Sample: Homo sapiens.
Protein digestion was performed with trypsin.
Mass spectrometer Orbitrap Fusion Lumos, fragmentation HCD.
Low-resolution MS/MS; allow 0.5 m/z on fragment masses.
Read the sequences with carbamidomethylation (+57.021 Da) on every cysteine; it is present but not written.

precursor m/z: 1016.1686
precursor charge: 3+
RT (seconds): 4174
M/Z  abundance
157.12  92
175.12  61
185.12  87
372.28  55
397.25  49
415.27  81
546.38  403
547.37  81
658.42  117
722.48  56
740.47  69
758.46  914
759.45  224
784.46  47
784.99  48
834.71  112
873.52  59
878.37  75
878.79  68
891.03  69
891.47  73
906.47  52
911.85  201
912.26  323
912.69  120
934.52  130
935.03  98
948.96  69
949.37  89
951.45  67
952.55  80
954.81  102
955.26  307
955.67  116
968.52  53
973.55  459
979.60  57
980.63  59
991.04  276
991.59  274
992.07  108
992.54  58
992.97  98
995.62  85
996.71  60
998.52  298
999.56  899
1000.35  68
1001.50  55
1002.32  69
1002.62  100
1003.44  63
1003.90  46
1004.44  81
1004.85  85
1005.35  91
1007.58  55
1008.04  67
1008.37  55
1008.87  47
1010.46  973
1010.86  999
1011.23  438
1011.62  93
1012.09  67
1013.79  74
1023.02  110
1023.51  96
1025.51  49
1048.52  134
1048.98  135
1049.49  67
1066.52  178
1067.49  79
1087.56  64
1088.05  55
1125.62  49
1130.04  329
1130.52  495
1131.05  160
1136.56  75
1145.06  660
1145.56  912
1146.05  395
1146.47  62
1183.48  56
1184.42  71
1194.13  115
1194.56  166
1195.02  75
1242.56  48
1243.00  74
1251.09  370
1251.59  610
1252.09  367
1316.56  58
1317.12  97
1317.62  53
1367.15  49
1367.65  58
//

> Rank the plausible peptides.
1. ALETMNKYDLSGRPLNIKEDPDGENAR - 0.99

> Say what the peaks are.
| m/z | ion |
|---|---|
| 157.12 | a2+ or y1-H2O+ |
| 175.12 | y1+ |
| 185.12 | b2+ |
| 397.25 | b4-H2O+ |
| 415.27 | b4+ |
| 546.38 | y5+ or b5+ |
| 758.46 | y7+ |
| 759.45 | y7+ isotope |
| 784.46 | y14++ |
| 834.71 | y22+++ or b22+++ |
| 873.52 | y8+ |
| 891.03 | y16++ |
| 912.26 | y24+++ |
| 934.52 | y17++ or b8-NH3+ |
| 951.45 | b8+ |
| 955.26 | y25+++ |
| 991.04 | y18++ |
| 1002.62 | y9+ |
| 1003.44 | y9+ isotope |
| 1010.46 | p-H2O+++ |
| 1023.02 | b18++ |
| 1048.98 | y19++ |
| 1066.52 | b9+ |
| 1067.49 | b9+ isotope |
| 1087.56 | b19++ |
| 1130.04 | y20++ |
| 1130.52 | y10+ |
| 1145.56 | b20++ |
| 1194.56 | y21++ |
| 1251.09 | y22++ or b22++ |
| 1317.12 | y23++ |
| 1367.15 | y24++ |

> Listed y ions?
y1, y7, y8, y9, y10, y14, y16, y18, y19, y20, y21, y23, y24 and y25.

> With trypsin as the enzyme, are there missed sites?
Cleavage was missed after K7 and K18, for a total of 2.

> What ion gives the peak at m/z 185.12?
The peak at m/z 185.12 belongs to b2+, i.e. the first 2 residues (AL), charge 1+.